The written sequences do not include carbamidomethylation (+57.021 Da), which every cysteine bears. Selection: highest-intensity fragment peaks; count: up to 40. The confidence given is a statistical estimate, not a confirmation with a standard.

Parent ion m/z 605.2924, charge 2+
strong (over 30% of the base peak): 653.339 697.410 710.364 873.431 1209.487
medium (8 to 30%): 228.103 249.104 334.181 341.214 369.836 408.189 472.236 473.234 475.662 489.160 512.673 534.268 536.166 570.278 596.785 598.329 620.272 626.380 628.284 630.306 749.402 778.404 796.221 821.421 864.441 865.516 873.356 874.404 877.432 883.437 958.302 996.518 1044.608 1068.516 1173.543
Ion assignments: 653.339 y5, 710.364 y6 +G, 873.431 y7 +Y, 628.284 b7, 596.785 precursor-NH3 2+, 408.189 PYF internal
Hits: {"AAGHYGAPYFR": "85%"}
Elemental formula: C57H76N16O14
Monoisotopic mass: 1208.5727 Da
Precursor mass error: -2.0 ppm
Bonds covered: 4 of 10
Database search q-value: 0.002
Protein match: Acyl-CoA dehydrogenase (CCNA_01368, A0A0H3C7R5)
Species: Caulobacter vibrioides
Cleavage: one end was not made by the enzyme
Residues whose order the peaks leave open: A1-H4, P8-R11

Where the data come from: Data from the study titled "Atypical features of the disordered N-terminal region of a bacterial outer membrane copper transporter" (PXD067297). Species of origin: Caulobacter vibrioides NA1000. Conditions of this sample: strain: NA1000; medium: PYE. Protease for the digest: trypsin. Spectrometer: timsTOF Pro.